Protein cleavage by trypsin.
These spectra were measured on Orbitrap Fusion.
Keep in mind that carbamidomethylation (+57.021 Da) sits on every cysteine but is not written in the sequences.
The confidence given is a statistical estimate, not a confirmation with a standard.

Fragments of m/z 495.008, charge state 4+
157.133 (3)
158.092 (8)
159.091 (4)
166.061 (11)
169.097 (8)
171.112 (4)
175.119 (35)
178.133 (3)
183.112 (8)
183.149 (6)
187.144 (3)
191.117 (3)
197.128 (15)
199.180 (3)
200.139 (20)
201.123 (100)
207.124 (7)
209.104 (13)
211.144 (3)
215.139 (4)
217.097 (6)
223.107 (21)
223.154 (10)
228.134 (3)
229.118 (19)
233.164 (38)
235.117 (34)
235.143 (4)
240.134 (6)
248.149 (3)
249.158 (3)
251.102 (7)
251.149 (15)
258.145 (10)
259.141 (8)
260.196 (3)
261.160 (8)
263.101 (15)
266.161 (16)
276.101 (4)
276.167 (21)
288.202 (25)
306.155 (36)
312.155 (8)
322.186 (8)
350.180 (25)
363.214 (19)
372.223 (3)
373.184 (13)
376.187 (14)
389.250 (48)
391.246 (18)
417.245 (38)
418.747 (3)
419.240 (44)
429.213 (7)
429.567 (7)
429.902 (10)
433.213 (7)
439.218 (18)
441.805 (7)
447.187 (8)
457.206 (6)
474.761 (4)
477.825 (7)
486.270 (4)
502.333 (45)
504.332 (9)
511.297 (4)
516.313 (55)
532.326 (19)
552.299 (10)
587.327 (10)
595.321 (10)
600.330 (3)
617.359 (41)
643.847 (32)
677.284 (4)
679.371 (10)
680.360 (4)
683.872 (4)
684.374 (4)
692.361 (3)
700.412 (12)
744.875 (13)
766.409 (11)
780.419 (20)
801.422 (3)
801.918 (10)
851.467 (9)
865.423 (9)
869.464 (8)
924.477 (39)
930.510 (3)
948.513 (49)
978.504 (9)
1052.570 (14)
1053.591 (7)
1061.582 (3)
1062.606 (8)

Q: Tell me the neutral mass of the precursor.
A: The value is 1976.003 Da, the product of (m/z − 1.00728) and 4.

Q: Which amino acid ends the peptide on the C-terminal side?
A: It is lysine (K).

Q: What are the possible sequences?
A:
- LFDISDPHKPFQIYEK, 99%

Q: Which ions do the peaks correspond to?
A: {"439.218": "y3", "552.299": "y4", "680.360": "y5", "924.477": "y7", "1052.570": "y8", "595.321": "y9++", "643.847": "y10++", "429.567": "y10+++", "744.875": "y12++", "801.422": "y13++", "261.160": "b2", "376.187": "b3", "258.145": "y2-H2O", "692.361": "y11-H2O++", "233.164": "a2", "429.902": "y10+++ isotope"}
Likely also present: IPAHLPAYDILTR (3+), giving y1 175.119, b2 211.144, y2 276.167, y3 389.250, b4 419.240, y4 502.333, b5 532.326, y5 617.359, b7 700.412, y6 780.419, y8 948.513, b9 978.504